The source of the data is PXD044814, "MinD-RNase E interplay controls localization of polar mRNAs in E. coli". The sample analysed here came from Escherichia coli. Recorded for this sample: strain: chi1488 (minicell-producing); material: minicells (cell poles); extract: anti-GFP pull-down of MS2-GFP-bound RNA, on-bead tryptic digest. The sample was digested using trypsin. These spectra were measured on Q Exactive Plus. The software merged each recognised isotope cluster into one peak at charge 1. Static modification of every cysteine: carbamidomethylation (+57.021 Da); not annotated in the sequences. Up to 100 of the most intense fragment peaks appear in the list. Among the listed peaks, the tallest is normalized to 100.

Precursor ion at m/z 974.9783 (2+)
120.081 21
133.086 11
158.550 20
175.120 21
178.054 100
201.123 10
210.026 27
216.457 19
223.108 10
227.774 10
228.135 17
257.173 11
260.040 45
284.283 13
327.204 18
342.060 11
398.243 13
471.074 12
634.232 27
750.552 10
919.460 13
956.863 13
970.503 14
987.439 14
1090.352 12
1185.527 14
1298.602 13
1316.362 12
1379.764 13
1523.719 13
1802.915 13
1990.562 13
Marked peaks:
223.108	y2
228.135	b3
327.204	b4
398.243	b5
1185.527	b12
1298.602	b13
1802.915	y17-H2O
120.081	immonium F
Assignment: AGVVASQDQVDDLLDSLGF
Conf.: 90%
Molecular formula: C84H133N21O32
Mass error: -0.3 ppm
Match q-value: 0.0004
Protein match: Protein phosphatase CheZ (cheZ, Q8XCG0)
Protein positions: 196-214
Protein's organism: Escherichia coli
Order taken from the database: A1-V3, S6-D12, L14-L17, G18-F19